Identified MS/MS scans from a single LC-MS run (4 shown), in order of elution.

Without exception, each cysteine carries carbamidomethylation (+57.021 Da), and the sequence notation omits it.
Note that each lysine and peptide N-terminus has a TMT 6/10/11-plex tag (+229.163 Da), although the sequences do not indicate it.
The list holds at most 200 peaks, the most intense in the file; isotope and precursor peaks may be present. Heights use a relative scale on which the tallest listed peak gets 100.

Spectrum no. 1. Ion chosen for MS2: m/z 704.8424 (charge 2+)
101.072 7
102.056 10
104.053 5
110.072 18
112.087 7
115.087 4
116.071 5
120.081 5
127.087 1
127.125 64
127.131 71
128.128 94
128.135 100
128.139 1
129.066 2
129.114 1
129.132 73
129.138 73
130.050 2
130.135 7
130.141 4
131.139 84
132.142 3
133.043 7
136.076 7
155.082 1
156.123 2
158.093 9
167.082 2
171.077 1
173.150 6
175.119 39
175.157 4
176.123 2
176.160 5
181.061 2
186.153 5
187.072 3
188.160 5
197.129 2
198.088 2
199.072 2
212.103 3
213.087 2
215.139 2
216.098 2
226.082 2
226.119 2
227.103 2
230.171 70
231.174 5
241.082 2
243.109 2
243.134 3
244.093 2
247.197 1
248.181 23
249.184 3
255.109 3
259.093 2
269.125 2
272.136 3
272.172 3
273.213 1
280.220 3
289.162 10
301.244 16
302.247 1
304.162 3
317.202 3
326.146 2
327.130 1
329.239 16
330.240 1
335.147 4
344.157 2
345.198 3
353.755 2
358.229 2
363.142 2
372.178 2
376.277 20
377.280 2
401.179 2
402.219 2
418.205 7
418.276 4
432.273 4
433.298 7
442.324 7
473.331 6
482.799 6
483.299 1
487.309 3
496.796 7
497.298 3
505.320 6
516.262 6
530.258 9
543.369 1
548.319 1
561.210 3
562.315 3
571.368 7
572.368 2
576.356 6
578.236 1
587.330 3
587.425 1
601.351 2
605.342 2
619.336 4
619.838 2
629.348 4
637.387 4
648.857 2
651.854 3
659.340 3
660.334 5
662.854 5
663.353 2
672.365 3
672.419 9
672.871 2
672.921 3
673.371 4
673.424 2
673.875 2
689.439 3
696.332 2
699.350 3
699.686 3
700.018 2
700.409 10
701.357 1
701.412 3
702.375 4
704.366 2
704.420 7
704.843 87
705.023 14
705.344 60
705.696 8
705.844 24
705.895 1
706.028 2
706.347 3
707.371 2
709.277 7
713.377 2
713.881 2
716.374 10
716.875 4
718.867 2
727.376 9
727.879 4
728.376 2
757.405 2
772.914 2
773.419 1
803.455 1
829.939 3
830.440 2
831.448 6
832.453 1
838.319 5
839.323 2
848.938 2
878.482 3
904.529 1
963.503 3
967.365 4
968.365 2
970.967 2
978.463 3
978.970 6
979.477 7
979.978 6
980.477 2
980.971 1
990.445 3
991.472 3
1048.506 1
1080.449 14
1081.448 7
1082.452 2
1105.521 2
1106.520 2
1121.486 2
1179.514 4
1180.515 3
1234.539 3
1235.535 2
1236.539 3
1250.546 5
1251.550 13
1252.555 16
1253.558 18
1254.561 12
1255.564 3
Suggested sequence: VLEEMCGGER
Certainty: 0.99
PTMs: only the fixed ones
Precursor mass error: +0.9 ppm
Bonds covered: 9 of 9
Protein match: Ribosomal RNA processing 12 homolog (RRP12, I3JSX8)
Observed mass: 1407.670 Da
Order taken from the database: none
What each peak is: y1 = 175.119, y2 = 304.162, y4 = 418.205, y5 = 578.236, y6 = 709.277, y7 = 838.319, y8 = 967.365, y9 = 1080.449, b1 = 329.239, b2 = 442.324, b3 = 571.368, b4 = 700.409, b5 = 831.448, b6 = 991.472, b7 = 1048.506, b8 = 1105.521, y1-NH3 = 158.093, y3-NH3 = 344.157, y4-NH3 = 401.179, y5-NH3 = 561.210, a1 = 301.244, a3 = 543.369, a4 = 672.419, a5 = 803.455, prec-NH3 2+ = 696.332, prec 2+ = 704.843, int. GGE-H2O = 226.082, int. GGE = 244.093, int. LEE = 372.178, imm(E) = 102.056, imm(M) = 104.053, imm(R-NH3) = 112.087, imm(R) = 129.114, imm(C(cam)) = 133.043, cleaved tag = 230.171, tag reporter = 127.125, tag reporter = 127.131, tag reporter = 128.128, tag reporter = 128.135, tag reporter = 128.139, tag reporter = 129.132, tag reporter = 129.138, tag reporter = 130.135, tag reporter = 130.141, tag reporter = 131.139, tag reporter 13C = 132.142, y1 13C = 176.123, cleaved tag 13C = 231.174, a1 13C = 302.247, b1 13C = 330.240, b3 13C = 572.368, b4 13C = 701.412, prec 2+ 13C = 705.344, prec 2+ 13C2 = 705.844, prec 2+ 13C3 = 706.347, b5 13C = 832.453, y7 13C = 839.323, y8 13C = 968.365, y9 13C = 1081.448, y9 13C2 = 1082.452, b8 13C = 1106.520
Probable co-eluting peptide: GDNIQECTPNDGFGK, 3+, precursor 704.02. Ions: y1 = 376.277, b2 = 402.219, y2 = 433.298, b3 = 516.262, b4 = 629.348, y4 = 637.387, b5 = 757.405

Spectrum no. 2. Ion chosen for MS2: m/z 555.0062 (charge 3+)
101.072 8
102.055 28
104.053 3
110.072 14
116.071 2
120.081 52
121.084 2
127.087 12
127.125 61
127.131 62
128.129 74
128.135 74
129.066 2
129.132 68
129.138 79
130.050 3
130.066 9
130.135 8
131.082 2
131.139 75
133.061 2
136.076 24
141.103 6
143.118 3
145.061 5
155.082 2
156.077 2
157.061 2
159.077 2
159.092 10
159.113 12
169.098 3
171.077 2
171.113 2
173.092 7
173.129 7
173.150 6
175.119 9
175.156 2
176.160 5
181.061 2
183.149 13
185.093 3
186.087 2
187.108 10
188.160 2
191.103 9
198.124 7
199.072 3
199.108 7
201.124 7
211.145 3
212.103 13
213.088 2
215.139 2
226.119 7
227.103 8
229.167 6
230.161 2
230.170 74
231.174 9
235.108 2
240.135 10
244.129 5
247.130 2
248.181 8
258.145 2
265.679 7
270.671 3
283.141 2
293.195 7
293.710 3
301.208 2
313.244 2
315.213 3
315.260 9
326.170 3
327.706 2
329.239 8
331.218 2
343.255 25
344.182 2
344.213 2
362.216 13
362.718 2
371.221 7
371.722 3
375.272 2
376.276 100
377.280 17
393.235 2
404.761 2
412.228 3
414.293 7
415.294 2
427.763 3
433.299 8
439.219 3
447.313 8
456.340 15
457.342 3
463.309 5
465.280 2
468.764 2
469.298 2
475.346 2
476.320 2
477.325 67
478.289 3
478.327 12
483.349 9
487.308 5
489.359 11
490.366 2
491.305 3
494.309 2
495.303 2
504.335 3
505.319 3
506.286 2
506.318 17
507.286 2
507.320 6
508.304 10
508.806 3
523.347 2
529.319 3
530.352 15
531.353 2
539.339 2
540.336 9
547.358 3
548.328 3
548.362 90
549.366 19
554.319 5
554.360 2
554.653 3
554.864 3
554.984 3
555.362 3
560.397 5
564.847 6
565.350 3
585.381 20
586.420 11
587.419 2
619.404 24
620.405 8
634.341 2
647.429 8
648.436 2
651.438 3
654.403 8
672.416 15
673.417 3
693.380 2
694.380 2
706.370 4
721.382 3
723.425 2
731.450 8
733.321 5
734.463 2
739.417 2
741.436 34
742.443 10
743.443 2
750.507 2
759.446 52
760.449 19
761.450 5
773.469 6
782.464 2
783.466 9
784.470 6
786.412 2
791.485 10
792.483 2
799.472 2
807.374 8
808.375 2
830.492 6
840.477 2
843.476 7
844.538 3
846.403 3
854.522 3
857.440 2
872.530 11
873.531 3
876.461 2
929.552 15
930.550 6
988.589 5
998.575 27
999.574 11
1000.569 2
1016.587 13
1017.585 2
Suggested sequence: LIESSLGSVATK
Certainty: 0.99
PTMs: only the fixed ones
Precursor mass error: -0.1 ppm
Bonds covered: 11 of 11
Protein match: Phosphatidylinositol 4-phosphate 3-kinase C2 domain-containing subunit alpha (PIK3C2A, I3KEN4)
Observed mass: 1661.997 Da
Order taken from the database: none
What each peak is: y1 = 376.276, y2 = 477.325, y3 = 548.362, y4 = 647.429, y5 = 734.463, y6 = 791.485, b1 = 343.255, b2 = 456.340, b3 = 585.381, b4 = 672.416, b5 = 759.446, b6 = 872.530, b7 = 929.552, b8 = 1016.587, y2-H2O 2+ = 230.161, y3-H2O = 530.352, y3-H2O 2+ = 265.679, y4-H2O 2+ = 315.213, y6-H2O = 773.469, b4-H2O = 654.403, b5-H2O = 741.436, b6-H2O = 854.522, b8-H2O = 998.575, a1 = 315.260, a5 = 731.450, a6 = 844.538, a8 = 988.589, int. LG-CO = 143.118, int. GS = 145.061, int. AT-H2O = 155.082, int. SV-CO = 159.113, int. SV-H2O = 169.098, int. LG = 171.113, int. AT = 173.092, int. SL-CO = 173.129, int. SV = 187.108, int. SL = 201.124, int. GSV-H2O = 226.119, int. SLG-H2O = 240.135, int. GSV = 244.129, int. SLG = 258.145, imm(E) = 102.055, cleaved tag = 230.170, tag reporter = 127.125, tag reporter = 127.131, tag reporter = 128.129, tag reporter = 128.135, tag reporter = 129.132, tag reporter = 129.138, tag reporter = 130.135, tag reporter = 131.139, cleaved tag 13C = 231.174, y1 13C = 377.280, b2 13C = 457.342, y2 13C = 478.327, y3-H2O 13C = 531.353, y3 13C = 549.366, y4 13C = 648.436, b4 13C = 673.417, b5-H2O 13C = 742.443, b5-H2O 13C2 = 743.443, b5 13C = 760.449, b5 13C2 = 761.450, y6 13C = 792.483, b6 13C = 873.531, b7 13C = 930.550, b8-H2O 13C = 999.574, b8-H2O 13C2 = 1000.569, b8 13C = 1017.585

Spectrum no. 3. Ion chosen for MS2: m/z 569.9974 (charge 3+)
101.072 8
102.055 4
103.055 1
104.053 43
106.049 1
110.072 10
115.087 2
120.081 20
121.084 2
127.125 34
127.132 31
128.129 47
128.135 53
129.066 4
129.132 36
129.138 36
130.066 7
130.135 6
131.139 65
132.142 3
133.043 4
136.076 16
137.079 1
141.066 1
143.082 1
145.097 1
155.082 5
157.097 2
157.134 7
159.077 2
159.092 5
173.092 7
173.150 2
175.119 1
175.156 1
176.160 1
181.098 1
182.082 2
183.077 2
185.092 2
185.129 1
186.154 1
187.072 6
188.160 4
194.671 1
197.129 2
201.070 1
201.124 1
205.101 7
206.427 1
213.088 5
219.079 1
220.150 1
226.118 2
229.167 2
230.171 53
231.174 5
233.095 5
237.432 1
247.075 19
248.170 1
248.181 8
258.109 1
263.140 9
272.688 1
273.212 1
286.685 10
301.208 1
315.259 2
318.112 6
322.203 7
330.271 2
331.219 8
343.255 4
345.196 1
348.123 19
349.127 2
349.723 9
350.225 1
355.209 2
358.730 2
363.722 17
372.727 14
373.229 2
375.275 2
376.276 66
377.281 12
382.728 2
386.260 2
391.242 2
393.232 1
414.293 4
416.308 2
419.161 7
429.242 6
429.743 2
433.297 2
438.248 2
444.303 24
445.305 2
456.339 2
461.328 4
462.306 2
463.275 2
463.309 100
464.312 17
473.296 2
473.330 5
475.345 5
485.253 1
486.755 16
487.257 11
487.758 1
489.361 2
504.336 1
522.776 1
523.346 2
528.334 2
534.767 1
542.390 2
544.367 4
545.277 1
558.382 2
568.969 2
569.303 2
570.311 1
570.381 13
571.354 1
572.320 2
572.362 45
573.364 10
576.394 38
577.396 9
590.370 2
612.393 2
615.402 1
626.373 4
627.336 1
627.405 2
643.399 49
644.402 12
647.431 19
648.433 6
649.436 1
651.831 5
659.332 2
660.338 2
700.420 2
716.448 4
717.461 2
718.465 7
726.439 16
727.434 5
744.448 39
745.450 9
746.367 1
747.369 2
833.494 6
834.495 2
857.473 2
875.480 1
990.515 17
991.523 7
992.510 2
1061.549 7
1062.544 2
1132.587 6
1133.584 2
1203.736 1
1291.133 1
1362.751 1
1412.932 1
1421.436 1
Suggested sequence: TLQATMDAALSK
Certainty: 0.99
PTMs: only the fixed ones
Precursor mass error: +3.6 ppm
Bonds covered: 11 of 11
Protein match: Plectin b (plecb, A0A669E617)
Observed mass: 1706.970 Da
Order taken from the database: none
What each peak is: y1 = 376.276, y2 = 463.309, y3 = 576.394, y4 = 647.431, y5 = 718.465, y6 = 833.494, b1 = 331.219, b2 = 444.303, b3 = 572.362, b4 = 643.399, b5 = 744.448, b6 = 875.480, b7 = 990.515, b8 = 1061.549, b9 = 1132.587, y3-H2O = 558.382, b4-NH3 = 626.373, b5-H2O = 726.439, b6-H2O = 857.473, a2 = 416.308, a3 = 544.367, a4 = 615.402, a5 = 716.448, int. AA-CO = 115.087, int. AA = 143.082, int. AT-CO = 145.097, int. AT-H2O = 155.082, int. AL-CO = 157.134, int. DA-CO = 159.077, int. AT = 173.092, int. AL = 185.129, int. DA = 187.072, int. LS = 201.124, int. TM-CO = 205.101, int. MD-CO = 219.079, int. TM = 233.095, int. MD = 247.075, int. DAA = 258.109, int. MDA = 318.112, int. TMD = 348.123, int. ATMD = 419.161, imm(Q) = 101.072, imm(M) = 104.053, cleaved tag = 230.171, tag reporter = 127.125, tag reporter = 127.132, tag reporter = 128.129, tag reporter = 128.135, tag reporter = 129.132, tag reporter = 129.138, tag reporter = 130.135, tag reporter = 131.139, tag reporter 13C = 132.142, cleaved tag 13C = 231.174, int. TMD 13C = 349.127, y1 13C = 377.281, b2 13C = 445.305, y2 13C = 464.312, b3 13C = 573.364, y3 13C = 577.396, b4 13C = 644.402, y4 13C = 648.433, y4 13C2 = 649.436, b5 13C = 745.450, y6 13C = 834.495, b7 13C = 991.523, b8 13C = 1062.544, b9 13C = 1133.584

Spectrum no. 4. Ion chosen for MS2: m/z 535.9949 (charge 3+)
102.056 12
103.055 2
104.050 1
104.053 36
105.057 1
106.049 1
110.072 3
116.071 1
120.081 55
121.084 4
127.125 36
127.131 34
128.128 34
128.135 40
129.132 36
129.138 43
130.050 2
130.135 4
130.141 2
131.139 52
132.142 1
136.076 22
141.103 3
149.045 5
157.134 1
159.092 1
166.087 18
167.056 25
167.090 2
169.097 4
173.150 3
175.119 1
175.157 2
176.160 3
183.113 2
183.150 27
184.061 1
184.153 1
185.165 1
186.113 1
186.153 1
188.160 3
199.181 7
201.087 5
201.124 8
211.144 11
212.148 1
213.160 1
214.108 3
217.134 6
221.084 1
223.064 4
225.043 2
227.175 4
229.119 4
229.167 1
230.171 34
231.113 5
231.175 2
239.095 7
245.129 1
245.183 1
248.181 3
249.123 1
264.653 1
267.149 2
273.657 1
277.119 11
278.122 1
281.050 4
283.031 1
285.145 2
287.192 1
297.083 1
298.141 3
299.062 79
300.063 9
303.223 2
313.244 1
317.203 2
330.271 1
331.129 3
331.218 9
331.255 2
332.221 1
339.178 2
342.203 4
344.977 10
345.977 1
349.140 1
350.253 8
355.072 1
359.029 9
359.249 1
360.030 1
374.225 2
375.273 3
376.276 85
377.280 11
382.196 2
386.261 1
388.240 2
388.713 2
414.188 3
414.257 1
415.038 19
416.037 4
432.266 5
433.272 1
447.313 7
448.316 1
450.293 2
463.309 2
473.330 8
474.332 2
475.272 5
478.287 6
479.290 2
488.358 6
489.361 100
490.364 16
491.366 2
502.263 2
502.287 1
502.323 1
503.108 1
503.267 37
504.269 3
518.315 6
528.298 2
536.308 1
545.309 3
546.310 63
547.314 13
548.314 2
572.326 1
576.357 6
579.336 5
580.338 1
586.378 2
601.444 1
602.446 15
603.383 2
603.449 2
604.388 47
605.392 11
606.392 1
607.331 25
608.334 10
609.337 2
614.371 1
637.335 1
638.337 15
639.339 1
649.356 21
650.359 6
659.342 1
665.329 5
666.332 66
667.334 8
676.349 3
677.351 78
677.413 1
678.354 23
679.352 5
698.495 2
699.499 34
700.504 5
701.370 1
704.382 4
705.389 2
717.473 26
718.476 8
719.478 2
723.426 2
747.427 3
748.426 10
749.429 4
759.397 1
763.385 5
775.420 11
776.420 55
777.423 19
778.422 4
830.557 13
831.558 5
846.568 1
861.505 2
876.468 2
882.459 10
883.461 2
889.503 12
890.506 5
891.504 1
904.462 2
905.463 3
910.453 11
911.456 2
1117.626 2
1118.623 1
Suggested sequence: TTNMVILDIK
Certainty: 0.99
PTMs: only the fixed ones
Precursor mass error: +3.2 ppm
Bonds covered: 9 of 9
Observed mass: 1604.963 Da
Order taken from the database: none
What each peak is: y1 = 376.276, y2 = 489.361, y2 2+ = 245.183, y3 = 604.388, y4 = 717.473, y5 = 830.557, b1 = 331.218, b2 = 432.266, b3 = 546.310, b4 = 677.351, b5 = 776.420, b6 = 889.503, y1-NH3 = 359.249, y3-H2O = 586.378, b2-H2O = 414.257, b3-H2O = 528.298, b4-H2O = 659.342, b5-NH3 = 759.397, a1 = 303.223, a3 = 518.315, a4 = 649.356, a5 = 748.426, a6 = 861.505, int. VI-CO = 185.165, int. IL-CO = 199.181, int. LD-CO = 201.124, int. VI = 213.160, int. IL = 227.175, int. LD = 229.119, int. ILD = 342.203, imm(M) = 104.053, cleaved tag = 230.171, tag reporter = 127.125, tag reporter = 127.131, tag reporter = 128.128, tag reporter = 128.135, tag reporter = 129.132, tag reporter = 129.138, tag reporter = 130.135, tag reporter = 130.141, tag reporter = 131.139, imm(M) 13C = 105.057, tag reporter 13C = 132.142, cleaved tag 13C = 231.175, b1 13C = 332.221, y1 13C = 377.280, b2 13C = 433.272, y2 13C = 490.364, y2 13C2 = 491.366, b3 13C = 547.314, b3 13C2 = 548.314, y3 13C = 605.392, y3 13C2 = 606.392, a4 13C = 650.359, b4 13C = 678.354, b4 13C2 = 679.352, y4 13C = 718.476, y4 13C2 = 719.478, a5 13C = 749.429, b5 13C = 777.423, b5 13C2 = 778.422, y5 13C = 831.558, b6 13C = 890.506, b6 13C2 = 891.504

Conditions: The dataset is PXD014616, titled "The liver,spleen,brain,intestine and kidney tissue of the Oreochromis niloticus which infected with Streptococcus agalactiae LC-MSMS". organism=Oreochromis niloticus niloticus. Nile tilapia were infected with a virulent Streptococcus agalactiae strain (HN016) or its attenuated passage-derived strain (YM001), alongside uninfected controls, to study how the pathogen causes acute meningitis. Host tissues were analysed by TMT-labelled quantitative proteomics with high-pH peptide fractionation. The sample: fraction: 5. The proteins were cleaved with trypsin. Setup: Q Exactive, HCD.